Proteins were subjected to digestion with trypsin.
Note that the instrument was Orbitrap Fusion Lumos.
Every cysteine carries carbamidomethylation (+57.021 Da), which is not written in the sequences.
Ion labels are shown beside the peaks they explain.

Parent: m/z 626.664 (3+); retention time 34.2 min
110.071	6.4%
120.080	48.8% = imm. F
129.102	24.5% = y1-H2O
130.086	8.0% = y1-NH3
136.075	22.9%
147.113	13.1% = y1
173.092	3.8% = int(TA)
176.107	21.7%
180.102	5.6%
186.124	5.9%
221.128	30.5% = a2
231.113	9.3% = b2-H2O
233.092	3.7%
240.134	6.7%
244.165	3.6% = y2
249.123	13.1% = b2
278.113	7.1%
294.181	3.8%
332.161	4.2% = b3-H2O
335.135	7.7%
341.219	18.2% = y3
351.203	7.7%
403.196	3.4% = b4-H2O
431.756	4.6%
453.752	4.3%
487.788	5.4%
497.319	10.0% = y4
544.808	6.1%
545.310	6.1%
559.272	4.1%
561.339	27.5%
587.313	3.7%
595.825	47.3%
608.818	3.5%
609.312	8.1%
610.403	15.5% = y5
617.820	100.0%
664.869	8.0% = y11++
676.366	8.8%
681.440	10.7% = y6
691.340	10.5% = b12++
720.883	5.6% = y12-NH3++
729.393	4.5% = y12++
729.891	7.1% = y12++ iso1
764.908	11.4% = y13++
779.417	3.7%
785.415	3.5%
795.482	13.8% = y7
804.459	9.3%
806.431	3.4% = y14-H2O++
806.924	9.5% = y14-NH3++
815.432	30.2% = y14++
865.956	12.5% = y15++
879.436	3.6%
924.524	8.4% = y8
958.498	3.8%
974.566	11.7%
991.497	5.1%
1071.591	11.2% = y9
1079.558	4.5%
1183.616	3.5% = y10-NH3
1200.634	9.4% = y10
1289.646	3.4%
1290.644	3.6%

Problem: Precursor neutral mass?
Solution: Subtract 1.00728 from the m/z and multiply the result by 3: 1876.970 Da.

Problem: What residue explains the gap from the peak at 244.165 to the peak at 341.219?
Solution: Measured gap 97.054 versus residue mass 97.053: a match to proline (P).

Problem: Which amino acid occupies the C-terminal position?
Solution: Residue: lysine (K).

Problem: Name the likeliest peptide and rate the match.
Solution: FTTAEKEFENALRPPK [0.99]
Probable second peptide in the scan: YNGLKDPLGFK, charge 2, m/z 626.34; its peaks: b2 278.113, y2 294.181, b3 335.135, y3 351.203, y5 561.339, y6 676.366, y7 804.459, b9 958.498, y9 974.566